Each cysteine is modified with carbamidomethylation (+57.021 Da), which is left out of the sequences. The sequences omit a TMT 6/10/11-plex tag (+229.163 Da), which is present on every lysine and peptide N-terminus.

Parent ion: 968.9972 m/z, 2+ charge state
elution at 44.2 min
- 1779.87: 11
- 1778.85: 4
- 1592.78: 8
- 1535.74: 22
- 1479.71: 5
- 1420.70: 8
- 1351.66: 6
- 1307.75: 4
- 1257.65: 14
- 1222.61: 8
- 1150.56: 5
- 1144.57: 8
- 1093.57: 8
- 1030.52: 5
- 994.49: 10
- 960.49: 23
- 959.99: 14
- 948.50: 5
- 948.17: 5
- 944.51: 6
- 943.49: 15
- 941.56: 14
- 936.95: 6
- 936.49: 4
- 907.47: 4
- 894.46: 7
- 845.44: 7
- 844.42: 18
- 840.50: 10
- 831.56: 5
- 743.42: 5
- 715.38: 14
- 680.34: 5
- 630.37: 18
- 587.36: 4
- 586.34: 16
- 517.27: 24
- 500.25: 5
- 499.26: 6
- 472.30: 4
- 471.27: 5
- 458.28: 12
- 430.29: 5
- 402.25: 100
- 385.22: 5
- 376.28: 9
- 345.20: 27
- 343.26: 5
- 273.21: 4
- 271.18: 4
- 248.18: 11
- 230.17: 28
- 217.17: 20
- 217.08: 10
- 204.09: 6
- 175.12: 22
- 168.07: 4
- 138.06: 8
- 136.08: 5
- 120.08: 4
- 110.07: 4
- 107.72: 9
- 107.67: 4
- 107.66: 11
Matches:
  DLQEEVSNLYN[Deamidated]NIR: 99%
Formula: C80[13C]4H134N21[15N]O30 | Matched intensity: 66% | Backbone bonds with an ion: 12 of 13 | Observed mass: 1935.980 Da
Ions assigned:
- 1779.87: 11 <?>
- 1778.85: 4 <?>
- 1592.78: 8 <y13>
- 1535.74: 22 <b11>
- 1479.71: 5 <y12>
- 1420.70: 8 <b10>
- 1351.66: 6 <y11>
- 1307.75: 4 <?>
- 1257.65: 14 <b9>
- 1222.61: 8 <y10>
- 1150.56: 5 <?>
- 1144.57: 8 <b8>
- 1093.57: 8 <y9>
- 1030.52: 5 <b7>
- 994.49: 10 <y8>
- 960.49: 23 <precursor-NH3++>
- 959.99: 14 <precursor-H2O++>
- 948.50: 5 <?>
- 948.17: 5 <?>
- 944.51: 6 <?>
- 943.49: 15 <b6>
- 941.56: 14 <?>
- 936.95: 6 <?>
- 936.49: 4 <?>
- 907.47: 4 <y7>
- 894.46: 7 <?>
- 845.44: 7 <?>
- 844.42: 18 <b5>
- 840.50: 10 <?>
- 831.56: 5 <?>
- 743.42: 5 <?>
- 715.38: 14 <b4>
- 680.34: 5 <y5>
- 630.37: 18 <?>
- 587.36: 4 <?>
- 586.34: 16 <b3>
- 517.27: 24 <y4>
- 500.25: 5 <y4-NH3>
- 499.26: 6 <y4-H2O>
- 472.30: 4 <?>
- 471.27: 5 <?>
- 458.28: 12 <b2>
- 430.29: 5 <a2>
- 402.25: 100 <y3>
- 385.22: 5 <y3-NH3>
- 376.28: 9 <?>
- 345.20: 27 <b1>
- 343.26: 5 <?>
- 273.21: 4 <?>
- 271.18: 4 <y2-NH3>
- 248.18: 11 <?>
- 230.17: 28 <tag ion>
- 217.17: 20 <?>
- 217.08: 10 <?>
- 204.09: 6 <?>
- 175.12: 22 <y1>
- 168.07: 4 <?>
- 138.06: 8 <?>
- 136.08: 5 <immonium Y>
- 120.08: 4 <?>
- 110.07: 4 <?>
- 107.72: 9 <?>
- 107.67: 4 <?>
- 107.66: 11 <?>

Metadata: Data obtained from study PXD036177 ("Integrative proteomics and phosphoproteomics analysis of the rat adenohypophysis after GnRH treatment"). The sample was taken from Rattus norvegicus. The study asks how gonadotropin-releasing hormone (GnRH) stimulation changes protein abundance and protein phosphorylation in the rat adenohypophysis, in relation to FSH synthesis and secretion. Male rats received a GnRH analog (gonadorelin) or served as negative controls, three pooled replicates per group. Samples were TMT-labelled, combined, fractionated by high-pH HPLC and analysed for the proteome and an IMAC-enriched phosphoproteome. Protein digestion was performed with trypsin. Tandem mass spectra were obtained on Q Exactive HF by means of HCD fragmentation.